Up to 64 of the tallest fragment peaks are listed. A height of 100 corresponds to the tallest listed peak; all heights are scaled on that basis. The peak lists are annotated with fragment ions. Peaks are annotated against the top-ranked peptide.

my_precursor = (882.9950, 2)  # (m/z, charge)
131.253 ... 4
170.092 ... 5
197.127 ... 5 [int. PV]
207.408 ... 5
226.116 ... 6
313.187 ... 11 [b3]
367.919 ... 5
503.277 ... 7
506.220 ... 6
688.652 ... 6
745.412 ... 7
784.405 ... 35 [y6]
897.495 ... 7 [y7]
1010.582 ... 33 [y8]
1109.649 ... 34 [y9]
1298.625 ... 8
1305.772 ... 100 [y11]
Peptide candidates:
1) IAQM(+15.99)PVVLIPIHFDR (90%)
PTMs: oxidation on M4; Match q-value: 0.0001; From protein: GMP synthase (glutamine-hydrolyzing) (LOC113499351, A0A7E5W4L0); Protein's organism: Trichoplusia ni; Order taken from the database: I1-Q3, P5-V6, P10-R15

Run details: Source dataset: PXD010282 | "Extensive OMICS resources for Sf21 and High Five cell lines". Species in the dataset: Spodoptera frugiperda and Trichoplusia ni. Recorded for this sample: strain: High Five; material: cells; extract: tryptic peptides, high pH reversed-phase prefractionated; method: MaxQuant Andromeda peak list, HCD FTMS. The peptides come from proteins digested with trypsin. Note that fragments of known charge are reported as if singly charged.